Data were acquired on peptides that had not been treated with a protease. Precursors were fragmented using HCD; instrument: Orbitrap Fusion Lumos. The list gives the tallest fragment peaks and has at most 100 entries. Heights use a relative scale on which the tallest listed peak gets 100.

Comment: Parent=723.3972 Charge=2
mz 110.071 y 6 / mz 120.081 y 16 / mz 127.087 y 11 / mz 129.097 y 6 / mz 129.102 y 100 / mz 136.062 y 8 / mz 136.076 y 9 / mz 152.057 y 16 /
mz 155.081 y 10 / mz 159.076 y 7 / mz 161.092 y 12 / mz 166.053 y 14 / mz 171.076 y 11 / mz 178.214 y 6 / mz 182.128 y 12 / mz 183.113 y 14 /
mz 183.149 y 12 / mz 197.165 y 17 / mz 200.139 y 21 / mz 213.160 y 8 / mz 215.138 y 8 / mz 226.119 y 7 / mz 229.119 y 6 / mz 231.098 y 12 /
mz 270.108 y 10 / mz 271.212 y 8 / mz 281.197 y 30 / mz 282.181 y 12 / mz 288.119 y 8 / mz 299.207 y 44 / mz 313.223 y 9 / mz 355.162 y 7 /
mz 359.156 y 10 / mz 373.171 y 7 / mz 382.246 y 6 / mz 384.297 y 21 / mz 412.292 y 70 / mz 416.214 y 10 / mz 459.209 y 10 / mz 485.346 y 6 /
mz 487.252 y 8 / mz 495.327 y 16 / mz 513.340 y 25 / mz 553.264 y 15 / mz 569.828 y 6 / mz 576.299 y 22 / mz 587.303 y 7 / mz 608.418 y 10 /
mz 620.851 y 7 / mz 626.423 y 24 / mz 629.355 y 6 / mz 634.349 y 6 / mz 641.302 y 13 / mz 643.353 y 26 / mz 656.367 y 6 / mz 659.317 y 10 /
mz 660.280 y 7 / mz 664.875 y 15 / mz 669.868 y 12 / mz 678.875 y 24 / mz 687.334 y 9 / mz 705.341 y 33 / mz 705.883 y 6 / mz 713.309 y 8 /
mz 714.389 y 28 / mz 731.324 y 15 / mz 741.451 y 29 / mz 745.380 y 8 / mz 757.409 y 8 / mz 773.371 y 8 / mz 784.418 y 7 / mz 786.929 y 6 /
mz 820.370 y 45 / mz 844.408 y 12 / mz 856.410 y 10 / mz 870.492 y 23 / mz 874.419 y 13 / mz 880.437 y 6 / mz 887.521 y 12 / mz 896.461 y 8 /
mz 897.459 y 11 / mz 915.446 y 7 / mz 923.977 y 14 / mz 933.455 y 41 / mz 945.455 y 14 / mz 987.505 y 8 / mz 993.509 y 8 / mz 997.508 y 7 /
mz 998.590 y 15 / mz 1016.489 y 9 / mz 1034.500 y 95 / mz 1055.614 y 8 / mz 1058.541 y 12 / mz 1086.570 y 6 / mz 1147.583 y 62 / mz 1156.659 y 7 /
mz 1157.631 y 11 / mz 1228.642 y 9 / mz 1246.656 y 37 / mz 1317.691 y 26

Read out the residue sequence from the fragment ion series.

The precursor is at m/z 723.3972, its charge is 2+, and its neutral mass is 1444.780 Da.

y series, read from the C-terminus, starting from water plus a proton (19.018):
y2 161.092: +142.074 = perhaps A + A
y? 576.299: +415.207 = a gap (residues unknown)
y? 705.341: +129.042 = E
y? 820.370: +115.029 = D
y? 933.455: +113.085 = L/I
y? 1034.500: +101.045 = T
y? 1147.583: +113.083 = L/I
y? 1246.656: +99.073 = V
y? 1317.691: +71.035 = A
From the last y ion to the whole peptide (MH+): 128.10 = K

The b ions, taken from the N-terminus, build up from a proton (1.007):
b2 200.139: +199.132 = a gap that may be A + K (this step gives no order)
b3 299.207: +99.068 = V
b4 412.292: +113.085 = L/I
b5 513.340: +101.048 = T
b6 626.423: +113.083 = L/I
b7 741.451: +115.028 = D
b8 870.492: +129.041 = E
b9 998.590: +128.098 = K
b10 1055.614: +57.024 = G
b11 1156.659: +101.045 = T
How far from the last b ion to MH+ minus water? 271.12 = a gap that may be D + R (this step gives no order)

The complement of y 161.092 lies 129.04 from b 1156.659: E

Sequence with mass gaps: KAVLTLDEKGTE(142.074 Da). Read L as L or I.

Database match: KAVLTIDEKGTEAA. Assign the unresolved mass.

AA accounts for the 142.074 gap (calc. 142.074).
Peptide mass: 1444.777 Da (calculated).

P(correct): 0.99
Peak identities:
m/z 159.076: internal GT
m/z 161.092: y2
m/z 182.128: b2-H2O
m/z 183.113: b2-NH3
m/z 200.139: b2
m/z 213.160: internal VL
m/z 215.138: internal LT
m/z 229.119: internal ID
m/z 231.098: internal TE
m/z 270.108: internal GTE-H2O
m/z 271.212: a3
m/z 281.197: b3-H2O
m/z 282.181: b3-NH3
m/z 288.119: internal GTE
m/z 299.207: b3
m/z 359.156: internal GTEA
m/z 373.171: y4-H2O
m/z 384.297: a4
m/z 412.292: b4
m/z 416.214: internal EKGT
m/z 459.209: internal TIDE
m/z 485.346: a5
m/z 495.327: b5-H2O
m/z 513.340: b5
m/z 569.828: b11-H2O²⁺
m/z 576.299: y6
m/z 608.418: b6-H2O
m/z 626.423: b6
m/z 634.349: b12-H2O²⁺
m/z 643.353: b12²⁺
m/z 669.868: b13-H2O²⁺
m/z 678.875: b13²⁺
m/z 687.334: y7-H2O
m/z 705.341: y7
m/z 714.389: prec-H2O²⁺
m/z 741.451: b7
m/z 820.370: y8
m/z 870.492: b8
m/z 915.446: y9-H2O
m/z 933.455: y9
m/z 998.590: b9
m/z 1016.489: y10-H2O
m/z 1034.500: y10
m/z 1055.614: b10
m/z 1147.583: y11
m/z 1156.659: b11
m/z 1228.642: y12-H2O
m/z 1246.656: y12
m/z 1317.691: y13